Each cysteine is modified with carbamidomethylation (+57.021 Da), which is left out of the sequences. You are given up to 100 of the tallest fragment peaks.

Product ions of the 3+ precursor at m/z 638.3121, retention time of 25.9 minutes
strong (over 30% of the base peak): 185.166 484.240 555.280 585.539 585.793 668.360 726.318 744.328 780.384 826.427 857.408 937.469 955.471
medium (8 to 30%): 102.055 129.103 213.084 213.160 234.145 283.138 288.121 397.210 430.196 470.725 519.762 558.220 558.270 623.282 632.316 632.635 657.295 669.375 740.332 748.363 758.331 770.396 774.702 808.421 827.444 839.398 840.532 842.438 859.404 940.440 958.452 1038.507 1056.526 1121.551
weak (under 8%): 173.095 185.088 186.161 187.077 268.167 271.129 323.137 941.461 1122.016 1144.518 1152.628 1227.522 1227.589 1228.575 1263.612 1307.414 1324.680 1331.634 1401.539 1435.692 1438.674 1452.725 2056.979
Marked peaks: y2 at 234.145, y3 at 397.210, y4 at 484.240, y5 at 555.280, y6 at 668.360, y8 at 826.427, y9 at 955.471, y10 at 1056.526, b6 at 657.295, b7 at 744.328, b8 at 857.408, b9 at 958.452, b11 at 1144.518, y1-18 at 129.103, y8-18 at 808.421, y9-18 at 937.469, y10-18 at 1038.507, y10-18^2 at 519.762, b7-18 at 726.318, b8-18 at 839.398, b9-18 at 940.440, p-18^3 at 632.316, p-17^3 at 632.635, internal AES at 288.121, internal PEMAE at 558.220, E immonium at 102.055
Possible identities:
  VPEMAESITEGTLASYSK [0.99]
Mods: none
Chemical formula: C82H133N19O31S
Theoretical neutral mass: 1911.9136 Da
Precursor error: +0.5 ppm
Share of listed intensity explained: 59%
Bond coverage: 11 of 17

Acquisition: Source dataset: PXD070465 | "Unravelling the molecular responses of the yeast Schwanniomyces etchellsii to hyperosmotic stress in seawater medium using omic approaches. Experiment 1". Digest: trypsin. For these measurements the instrument was TripleTOF 6600+.